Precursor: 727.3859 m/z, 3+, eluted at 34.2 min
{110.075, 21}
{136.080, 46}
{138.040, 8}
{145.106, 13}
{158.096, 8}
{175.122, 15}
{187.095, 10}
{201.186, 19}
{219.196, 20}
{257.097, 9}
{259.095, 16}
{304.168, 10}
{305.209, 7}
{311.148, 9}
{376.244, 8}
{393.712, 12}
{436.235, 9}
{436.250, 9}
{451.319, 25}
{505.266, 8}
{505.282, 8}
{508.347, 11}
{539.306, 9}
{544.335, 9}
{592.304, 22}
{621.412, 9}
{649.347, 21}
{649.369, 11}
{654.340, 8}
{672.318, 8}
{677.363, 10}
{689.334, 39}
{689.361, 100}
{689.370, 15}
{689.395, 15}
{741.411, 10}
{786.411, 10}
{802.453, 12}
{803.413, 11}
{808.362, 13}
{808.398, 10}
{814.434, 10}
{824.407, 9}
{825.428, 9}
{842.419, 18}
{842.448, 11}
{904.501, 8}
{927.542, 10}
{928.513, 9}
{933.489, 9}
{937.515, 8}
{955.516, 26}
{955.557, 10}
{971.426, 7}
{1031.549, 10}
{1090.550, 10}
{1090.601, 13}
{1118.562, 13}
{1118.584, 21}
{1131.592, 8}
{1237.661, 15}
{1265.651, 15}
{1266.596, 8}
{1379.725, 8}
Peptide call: VDRPVSTSIYFLLPSGSVSR, 90%
Chemical formula: C98H158N26O30
Calculated mass: 2179.1637 Da
Error: -12.8 ppm
Intensity explained: 29%
Bonds covered: 9 of 19
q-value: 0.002
Neutral mass: 2179.136 Da
Peak annotations: y1 175.122 | y5 505.266 | y6 592.304 | y7-NH3 672.318 | y7 689.361 | y8 802.453 | b8 842.448 | b9-H2O 937.515 | b9 955.516 | b10 1118.584 | a11 1237.661 | b11 1265.651

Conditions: The sample originates from Arachis hypogaea. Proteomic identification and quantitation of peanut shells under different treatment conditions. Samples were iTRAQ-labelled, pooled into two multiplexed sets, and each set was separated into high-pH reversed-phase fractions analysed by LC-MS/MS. The sample: run type: fraction series; material: shell; extract: high-pH reversed-phase peptide fraction; itraq channels: mixed treatment conditions. Peptides were generated by digestion with trypsin. MS used: TripleTOF 5600.